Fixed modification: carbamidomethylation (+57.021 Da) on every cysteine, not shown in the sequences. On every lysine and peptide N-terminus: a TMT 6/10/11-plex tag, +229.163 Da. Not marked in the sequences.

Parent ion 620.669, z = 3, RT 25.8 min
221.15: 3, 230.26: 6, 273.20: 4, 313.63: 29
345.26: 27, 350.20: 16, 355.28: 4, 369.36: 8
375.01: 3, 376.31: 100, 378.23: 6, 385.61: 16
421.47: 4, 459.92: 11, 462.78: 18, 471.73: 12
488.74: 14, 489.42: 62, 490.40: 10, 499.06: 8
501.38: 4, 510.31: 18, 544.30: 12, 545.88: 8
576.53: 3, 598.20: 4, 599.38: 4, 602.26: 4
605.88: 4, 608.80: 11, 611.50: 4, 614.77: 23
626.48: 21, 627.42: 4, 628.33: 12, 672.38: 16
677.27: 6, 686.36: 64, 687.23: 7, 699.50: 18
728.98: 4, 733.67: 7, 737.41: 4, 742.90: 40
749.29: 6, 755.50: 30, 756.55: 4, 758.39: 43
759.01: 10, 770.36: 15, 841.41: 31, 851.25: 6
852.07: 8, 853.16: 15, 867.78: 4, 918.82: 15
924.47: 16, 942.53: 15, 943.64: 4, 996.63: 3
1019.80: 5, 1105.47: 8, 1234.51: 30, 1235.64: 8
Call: DPGEAAATYEHIK (high)
Chemical formula: C77[13C]8H132N18[15N]2O26
Theoretical neutral mass: 1858.9831 Da
Share of listed intensity explained: 79%
Bond coverage: 10 of 12
Source protein: Dehydrogenase/reductase SDR family member 11 (Dhrs11, Q3U0B3)
Protein positions: 213-225
Precursor neutral mass: 1858.985 Da
Residues the ladder does not order: P2-E4
Fragment ions: 345.26 [b1+], 350.20 [b5++], 376.31 [y1+], 378.23 [y4++], 385.61 [b6++], 421.47 [b7++], 459.92 [y5++], 462.78 [b8-H2O++], 471.73 [b8++], 489.42 [y2+], 490.40 [y2+ iso1], 501.38 [y6-H2O++], 510.31 [y6++], 544.30 [b9-H2O++], 545.88 [y7++], 608.80 [b10-H2O++], 614.77 [precursor-H2O+++], 626.48 [y3+], 627.42 [y3+ iso1], 628.33 [b4+], 672.38 [y10-H2O++], 686.36 [b11++], 699.50 [b5+], 737.41 [y4-H2O+], 742.90 [b12++], 755.50 [y4+], 756.55 [y4+ iso1], 758.39 [y12++], 770.36 [b6+], 841.41 [b7+], 924.47 [b8-H2O+], 942.53 [b8+], 943.64 [b8+ iso1], 1105.47 [b9+], 1234.51 [b10+], 1235.64 [b10+ iso1]

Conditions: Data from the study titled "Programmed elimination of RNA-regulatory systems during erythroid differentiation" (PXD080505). Species in the dataset: Homo sapiens and Mus musculus. Experimental condition: material: sorted blood reticulocytes; method: TMT multiplexed, SPS-MS3 with FAIMS; fraction: BPRP fraction 09. Protein cleavage by trypsin. The technique used to fragment the peptides was CID. Expect fragment mass errors of up to 0.5 m/z.